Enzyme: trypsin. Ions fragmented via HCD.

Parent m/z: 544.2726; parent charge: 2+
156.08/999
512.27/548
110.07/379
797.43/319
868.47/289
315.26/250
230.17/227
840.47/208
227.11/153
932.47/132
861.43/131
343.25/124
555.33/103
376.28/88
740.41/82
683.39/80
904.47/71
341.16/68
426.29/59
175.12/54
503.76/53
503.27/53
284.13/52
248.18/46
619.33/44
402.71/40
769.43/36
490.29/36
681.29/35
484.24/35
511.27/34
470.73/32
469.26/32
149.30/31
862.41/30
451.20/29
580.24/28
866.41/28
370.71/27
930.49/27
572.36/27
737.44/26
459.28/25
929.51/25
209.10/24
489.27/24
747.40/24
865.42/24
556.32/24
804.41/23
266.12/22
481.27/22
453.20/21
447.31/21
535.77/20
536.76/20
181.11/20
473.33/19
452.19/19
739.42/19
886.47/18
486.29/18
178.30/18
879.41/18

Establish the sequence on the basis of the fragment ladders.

The precursor ion (m/z 544.2726, charge 2+) has a neutral mass of 1086.531 Da.

y ions: C-terminus first, starting mass water plus a proton (19.018):
y1 156.08: +137.06 = H
y2 227.11: +71.03 = A
y3 284.13: +57.02 = G
y4 341.16: +57.03 = G
Remaining mass between the last y ion and MH+: 746.38 = a gap that this step does not resolve

Series: b; read from: N-terminus; start: a proton (1.007):
b1 343.25: +342.24 = L/I with the terminal +229.16
b2 490.29: +147.04 = M(+15.99)
b3 619.33: +129.04 = E
b4 747.40: +128.07 = Q
b5 804.41: +57.01 = G
b6 861.43: +57.02 = G
b7 932.47: +71.04 = A
What remains between the final b ion and the whole peptide (MH+, less water)? 137.06 = H

The matching sequence is [+229.1629]-IM[+15.9949]EQGGAH, which has a calculated mass of 1086.533 Da. The ladders do not distinguish L from I.

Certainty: confident, 99%
Peak annotations: {"156.08": "y1+", "227.11": "y2+", "284.13": "y3+", "341.16": "y4+", "343.25": "b1+", "490.29": "b2+", "619.33": "b3+", "747.40": "b4+", "804.41": "b5+", "861.43": "b6+", "932.47": "b7+", "209.10": "y2-H2O+", "266.12": "y3-H2O+", "452.19": "y5-NH3+", "681.29": "y7-CH4SO+", "426.29": "b2-CH4SO+", "555.33": "b3-CH4SO+", "683.39": "b4-CH4SO+", "740.41": "b5-CH4SO+", "797.43": "b6-CH4SO+", "868.47": "b7-CH4SO+", "315.26": "a1+", "904.47": "a7+", "512.27": "precursor-CH4SO++", "110.07": "immonium H", "230.17": "intact tag"}